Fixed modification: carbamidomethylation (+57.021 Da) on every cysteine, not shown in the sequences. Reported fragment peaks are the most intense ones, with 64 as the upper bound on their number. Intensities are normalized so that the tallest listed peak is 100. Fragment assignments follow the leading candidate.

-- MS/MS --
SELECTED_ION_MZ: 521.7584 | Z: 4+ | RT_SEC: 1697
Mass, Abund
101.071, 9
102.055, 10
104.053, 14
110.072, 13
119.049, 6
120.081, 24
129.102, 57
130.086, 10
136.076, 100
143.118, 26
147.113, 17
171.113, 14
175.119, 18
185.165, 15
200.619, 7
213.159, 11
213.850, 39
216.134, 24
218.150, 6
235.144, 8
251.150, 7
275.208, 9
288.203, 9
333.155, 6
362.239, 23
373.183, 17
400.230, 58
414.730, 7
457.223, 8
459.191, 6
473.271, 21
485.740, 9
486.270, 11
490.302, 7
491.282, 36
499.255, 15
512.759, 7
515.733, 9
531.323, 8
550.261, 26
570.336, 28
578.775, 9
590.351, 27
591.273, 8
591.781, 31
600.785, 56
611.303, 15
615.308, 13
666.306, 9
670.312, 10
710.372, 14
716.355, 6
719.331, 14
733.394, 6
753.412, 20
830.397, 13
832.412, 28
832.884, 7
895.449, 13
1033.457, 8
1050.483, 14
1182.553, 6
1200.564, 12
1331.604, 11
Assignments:
102.055 Imm-E
104.053 Imm-M
110.072 Imm-H
129.102 y1-H2O
130.086 y1-NH3
136.076 Imm-Y
143.118 a2
147.113 y1
171.113 b2
185.165 int. VI-CO
213.159 int. VI
216.134 int. SK
251.150 int. IH
275.208 y2
362.239 y3
473.271 y4-H2O
485.740 b8++
491.282 y4
550.261 b9++
590.351 y5
591.781 b10-H2O++
600.785 b10++
666.306 b11++
753.412 y6
1182.553 b10-H2O
1200.564 b10
1331.604 b11
Likeliest peptide: AVIHYRDDETMYVESKK (high, 99%)
Mods: none
Chemical formula: C91H142N24O30S
Precursor error: +0.0 ppm
Share of listed intensity explained: 55%
Organism: Homo sapiens
Likely interfering peptide: LTRDETNYGIPQR, charge 3, m/z 521.60; its peaks: y1 175.119, y3 400.230, b4 486.270, y5 570.336, b5 615.308, b6 716.355, y6 733.394, b7 830.397, b9 1050.483

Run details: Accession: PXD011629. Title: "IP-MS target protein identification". Sample details: material: SDS-PAGE gel band of immunoprecipitate; treatment: immunoprecipitation with monoclonal antibody; extract: antibody pull-down, in-gel digest. The peptides come from proteins digested with trypsin. Fragmentation | HCD.